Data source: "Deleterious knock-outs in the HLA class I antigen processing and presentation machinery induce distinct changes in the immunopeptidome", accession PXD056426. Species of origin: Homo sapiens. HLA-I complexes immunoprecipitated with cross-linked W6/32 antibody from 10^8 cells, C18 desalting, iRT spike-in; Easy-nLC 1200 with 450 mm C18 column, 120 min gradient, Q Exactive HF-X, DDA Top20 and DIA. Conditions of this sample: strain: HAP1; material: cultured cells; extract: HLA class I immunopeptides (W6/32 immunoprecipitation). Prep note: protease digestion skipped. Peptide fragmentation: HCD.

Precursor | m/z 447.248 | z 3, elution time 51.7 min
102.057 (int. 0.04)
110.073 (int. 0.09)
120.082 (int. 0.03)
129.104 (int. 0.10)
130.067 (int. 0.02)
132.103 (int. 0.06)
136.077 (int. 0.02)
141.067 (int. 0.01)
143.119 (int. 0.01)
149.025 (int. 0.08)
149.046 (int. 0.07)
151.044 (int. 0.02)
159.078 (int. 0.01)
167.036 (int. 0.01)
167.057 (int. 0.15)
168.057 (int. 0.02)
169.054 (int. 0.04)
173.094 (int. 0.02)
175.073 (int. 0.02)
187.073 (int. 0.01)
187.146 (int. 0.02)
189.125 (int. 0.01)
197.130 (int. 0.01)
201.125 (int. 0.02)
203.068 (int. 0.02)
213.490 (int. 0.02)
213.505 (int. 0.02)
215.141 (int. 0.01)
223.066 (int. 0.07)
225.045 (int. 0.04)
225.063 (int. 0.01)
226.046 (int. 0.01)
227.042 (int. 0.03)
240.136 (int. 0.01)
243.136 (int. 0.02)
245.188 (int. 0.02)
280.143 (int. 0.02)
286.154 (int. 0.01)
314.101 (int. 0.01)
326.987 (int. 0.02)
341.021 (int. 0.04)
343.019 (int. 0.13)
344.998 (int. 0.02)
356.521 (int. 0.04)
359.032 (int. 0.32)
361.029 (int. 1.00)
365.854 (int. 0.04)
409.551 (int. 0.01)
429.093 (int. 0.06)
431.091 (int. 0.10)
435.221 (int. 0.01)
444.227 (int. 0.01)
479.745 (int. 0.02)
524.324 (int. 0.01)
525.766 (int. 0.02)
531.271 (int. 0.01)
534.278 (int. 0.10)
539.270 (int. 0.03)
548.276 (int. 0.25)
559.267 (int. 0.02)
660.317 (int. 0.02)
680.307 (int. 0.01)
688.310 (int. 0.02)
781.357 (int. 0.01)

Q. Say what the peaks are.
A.
132.103,y1
245.188,y2
524.324,y5
286.154,b2
559.267,b4
688.310,b5
444.227,b7++
479.745,b8++
548.276,b9++
435.221,b7-H2O++
539.270,b9-H2O++
531.271,a4
660.317,a5
102.057,imm. E
110.073,imm. H

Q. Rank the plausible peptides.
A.
1. REWSEKAAHLL - confident, 99%

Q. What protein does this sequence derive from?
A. Zinc finger translocation-associated protein (ZFTA, C9JLR9), residues 478 to 488.

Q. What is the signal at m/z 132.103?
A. m/z: 132.103 | Ion: y1 | Description: the last residue (L), charge 1+

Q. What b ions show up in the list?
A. b2, b4, b5, b7, b8 and b9.